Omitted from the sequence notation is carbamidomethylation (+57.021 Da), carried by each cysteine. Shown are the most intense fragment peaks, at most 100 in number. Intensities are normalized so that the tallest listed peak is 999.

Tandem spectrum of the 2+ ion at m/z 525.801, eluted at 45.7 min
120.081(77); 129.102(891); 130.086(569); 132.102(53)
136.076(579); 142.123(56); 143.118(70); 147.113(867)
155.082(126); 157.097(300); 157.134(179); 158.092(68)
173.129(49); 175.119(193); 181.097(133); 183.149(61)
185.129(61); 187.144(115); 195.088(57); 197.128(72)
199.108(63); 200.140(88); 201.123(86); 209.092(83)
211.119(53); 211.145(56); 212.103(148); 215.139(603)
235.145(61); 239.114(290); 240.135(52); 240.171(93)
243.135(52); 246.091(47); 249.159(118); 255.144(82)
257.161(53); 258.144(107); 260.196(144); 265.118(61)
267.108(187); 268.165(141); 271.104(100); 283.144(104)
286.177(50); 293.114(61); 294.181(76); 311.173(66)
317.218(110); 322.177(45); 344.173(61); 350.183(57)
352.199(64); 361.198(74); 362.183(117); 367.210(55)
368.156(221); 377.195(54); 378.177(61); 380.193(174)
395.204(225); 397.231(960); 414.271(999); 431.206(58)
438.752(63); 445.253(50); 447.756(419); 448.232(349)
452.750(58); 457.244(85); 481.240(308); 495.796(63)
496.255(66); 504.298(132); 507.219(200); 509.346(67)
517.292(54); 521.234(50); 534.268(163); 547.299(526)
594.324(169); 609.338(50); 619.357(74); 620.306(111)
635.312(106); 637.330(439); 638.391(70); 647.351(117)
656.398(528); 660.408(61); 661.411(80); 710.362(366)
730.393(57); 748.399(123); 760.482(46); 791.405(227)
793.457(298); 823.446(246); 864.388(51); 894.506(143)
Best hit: (+43.01)-LTHELPGIK
Certainty: very strong
Modifications: carbamylation on the N-terminus
Monoisotopic mass: 1049.5869 Da
Bond coverage: 7 of 8
Protein match: Deoxynucleotidyltransferase terminal-interacting protein 1 (DNTTIP1, Q9H147)
Protein positions: 139-147
Species: Homo sapiens
Precursor neutral mass: 1049.587 Da
Residues the ladder does not order: E4-L5
Fragment assignments:
  147.113 y1
  260.196 y2
  317.218 y3
  414.271 y4
  656.398 y6
  793.457 y7
  397.231 y7 2+
  894.506 y8
  447.756 y8 2+
  157.097 b1
  258.144 b2
  395.204 b3
  637.330 b5
  791.405 b7
  452.750 b8 2+
  130.086 y1-NH3
  638.391 y6-H2O
  438.752 y8-H2O 2+
  240.135 b2-H2O
  377.195 b3-H2O
  129.102 a1
  367.210 a3
  609.338 a5
  517.292 precursor-NH3 2+
  155.082 internal-PG
  183.149 internal-LP-CO
  211.119 internal-TH-CO
  211.145 internal-LP
  215.139 internal-EL-CO
  239.114 internal-TH
  243.135 internal-EL
  267.108 internal-HE
  268.165 internal-LPG
  362.183 internal-HEL-H2O
  368.156 internal-THE
  380.193 internal-HEL
  481.240 internal-THEL

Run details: This one is from Homo sapiens. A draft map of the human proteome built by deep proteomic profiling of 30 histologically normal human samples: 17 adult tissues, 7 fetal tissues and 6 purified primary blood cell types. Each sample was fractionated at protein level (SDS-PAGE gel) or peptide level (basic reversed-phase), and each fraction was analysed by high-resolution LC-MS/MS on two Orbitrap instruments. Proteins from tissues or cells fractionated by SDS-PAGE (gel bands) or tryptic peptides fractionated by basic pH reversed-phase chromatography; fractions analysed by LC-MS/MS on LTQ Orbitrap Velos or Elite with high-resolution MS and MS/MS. Sample details: clinical group: histologically normal; time: adult; material: monocytes; extract: basic reversed-phase peptide fractionation; method: basic reversed-phase fractionation, LTQ Orbitrap Elite; fraction: 12. Proteolysis: trypsin. Fragmentation by HCD.